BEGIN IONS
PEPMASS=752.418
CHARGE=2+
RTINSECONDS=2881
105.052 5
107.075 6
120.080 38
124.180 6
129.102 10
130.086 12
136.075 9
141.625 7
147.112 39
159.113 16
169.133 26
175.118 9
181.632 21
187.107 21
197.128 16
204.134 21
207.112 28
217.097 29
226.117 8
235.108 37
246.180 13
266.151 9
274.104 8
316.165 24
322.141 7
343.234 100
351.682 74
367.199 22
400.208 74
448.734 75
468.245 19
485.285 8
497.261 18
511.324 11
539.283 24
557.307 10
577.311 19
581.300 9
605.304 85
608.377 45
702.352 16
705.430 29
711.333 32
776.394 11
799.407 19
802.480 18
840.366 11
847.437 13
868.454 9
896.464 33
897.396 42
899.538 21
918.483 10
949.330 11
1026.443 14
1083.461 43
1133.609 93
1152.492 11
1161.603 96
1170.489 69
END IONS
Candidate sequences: {"REFTAPPPPPAPVK": "99%"}
Modifications: none | Molecular formula: C71H110N18O18 | Calculated monoisotopic mass: 1502.8245 Da | Matched intensity: 59% | Bonds covered: 8 of 13 | Precursor neutral mass: 1502.821 Da | Residues the ladder does not order: R1-A5, P10-A11
Fragment ions:
imm(F): 120.080
y(1)-H2O+: 129.102
y(1)-NH3+: 130.086
y(1)+: 147.112
internal-PV-CO: 169.133
internal-PV: 197.128
y(2)+: 246.180
internal-APP: 266.151
y(3)+: 343.234
internal-TAPP: 367.199
b(7)++: 400.208
b(8)++: 448.734
b(9)++: 497.261
y(5)+: 511.324
internal-PPPPPA: 557.307
a(5)+: 577.311
b(11)++: 581.300
b(5)+: 605.304
y(6)+: 608.377
b(6)+: 702.352
y(7)+: 705.430
b(7)+: 799.407
y(8)+: 802.480
b(8)+: 896.464
y(9)+: 899.538
a(11)+: 1133.609
b(11)+: 1161.603

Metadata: The analysed material came from Arabidopsis thaliana. Recorded for this sample: genotype: DCS2 overexpression (YFP tag); treatment: immunoprecipitation bait DCS2 (YFP tag). The proteins had been digested by trypsin. Spectra were acquired by HCD fragmentation; the instrument was Orbitrap Fusion.